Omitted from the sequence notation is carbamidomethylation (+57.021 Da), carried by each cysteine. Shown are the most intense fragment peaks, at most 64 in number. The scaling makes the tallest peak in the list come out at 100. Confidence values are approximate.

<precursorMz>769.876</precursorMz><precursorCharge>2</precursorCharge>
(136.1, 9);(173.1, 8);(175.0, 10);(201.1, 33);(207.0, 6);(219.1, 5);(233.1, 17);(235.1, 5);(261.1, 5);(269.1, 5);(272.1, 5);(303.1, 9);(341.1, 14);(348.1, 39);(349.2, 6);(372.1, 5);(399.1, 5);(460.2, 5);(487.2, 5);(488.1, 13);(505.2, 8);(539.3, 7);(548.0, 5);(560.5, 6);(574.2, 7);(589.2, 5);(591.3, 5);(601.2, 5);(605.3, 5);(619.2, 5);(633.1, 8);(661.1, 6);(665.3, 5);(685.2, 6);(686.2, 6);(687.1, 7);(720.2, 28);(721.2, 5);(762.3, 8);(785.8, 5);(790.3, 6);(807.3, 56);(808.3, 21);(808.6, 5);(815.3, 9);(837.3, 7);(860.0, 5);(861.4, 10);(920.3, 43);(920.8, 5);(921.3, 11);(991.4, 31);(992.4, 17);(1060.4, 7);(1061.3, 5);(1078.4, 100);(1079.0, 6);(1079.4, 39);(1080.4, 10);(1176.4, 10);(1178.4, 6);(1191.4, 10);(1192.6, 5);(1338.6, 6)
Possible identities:
1. AEFISALSSQNSER: 0.99
Modified residues: none; Elemental formula: C64H103N19O25; Calculated monoisotopic mass: 1537.7372 Da; Share of listed intensity explained: 60%; Cleavages seen: 10 of 13; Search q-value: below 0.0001; Protein: ABC transporter related (Tery_0331, Q119L9); Position in protein: 23-36; Observed mass: 1537.737 Da
Explained peaks:
| m/z | ion |
|---|---|
| 175.0 | y1 |
| 505.2 | y4 |
| 633.1 | y5 |
| 720.2 | y6 |
| 807.3 | y7 |
| 920.3 | y8 |
| 991.4 | y9 |
| 1078.4 | y10 |
| 1191.4 | y11 |
| 1338.6 | y12 |
| 201.1 | b2 |
| 348.1 | b3 |
| 619.2 | b6 |
| 488.1 | y4-NH3 |
| 790.3 | y7-NH3 |
| 1060.4 | y10-H2O |
| 601.2 | b6-H2O |
| 173.1 | a2 |
| 591.3 | a6 |
| 721.2 | y6 iso1 |
| 808.3 | y7 iso1 |
| 992.4 | y9 iso1 |
| 1192.6 | y11 iso1 |

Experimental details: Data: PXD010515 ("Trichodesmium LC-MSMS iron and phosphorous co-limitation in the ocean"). Sample: Trichodesmium erythraeum IMS101. Sample conditions: strain: IMS101. Digestion protease: trypsin. Instrument | Orbitrap Fusion. Expect fragment mass errors of up to 0.5 m/z.